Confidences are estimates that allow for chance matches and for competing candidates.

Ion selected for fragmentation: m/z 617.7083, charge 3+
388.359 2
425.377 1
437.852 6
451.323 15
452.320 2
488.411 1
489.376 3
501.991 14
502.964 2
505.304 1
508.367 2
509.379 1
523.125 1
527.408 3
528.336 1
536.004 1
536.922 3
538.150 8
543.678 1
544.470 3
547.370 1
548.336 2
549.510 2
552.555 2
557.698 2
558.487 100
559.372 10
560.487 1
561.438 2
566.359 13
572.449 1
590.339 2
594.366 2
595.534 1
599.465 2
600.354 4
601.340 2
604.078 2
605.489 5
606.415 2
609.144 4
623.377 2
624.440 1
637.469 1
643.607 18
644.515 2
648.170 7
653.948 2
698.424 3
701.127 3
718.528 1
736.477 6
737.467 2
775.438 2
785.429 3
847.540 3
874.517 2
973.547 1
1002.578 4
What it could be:
1. [TMTpro]-LEEVVQILGDK[TMTpro] - 99%
Modified residues: a TMTpro tag on the N-terminus and a TMTpro tag on K11
Molecular formula: C71[13C]14H145N15[15N]4O25
Calculated monoisotopic mass: 1850.1010 Da
Precursor mass error: +1.1 ppm
Explained intensity: 16%
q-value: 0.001
Taxon: Homo sapiens
Ion assignments:
451.323 y1
452.320 y1 M+1
548.336 y2-H2O
566.359 y2
623.377 y3
736.477 y4
775.438 b4
874.517 b5
1002.578 b6

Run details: Organism of origin: Homo sapiens. Sample details: material: retina (macular punch inferior to fovea); mixed in multiplex: post-mortem interval 12 h and 18 h, 7 donors; fraction: high pH fraction 30% acetonitrile. Peptides were generated by digestion with trypsin. Fragmentation by CID; spectra measured on Orbitrap Eclipse.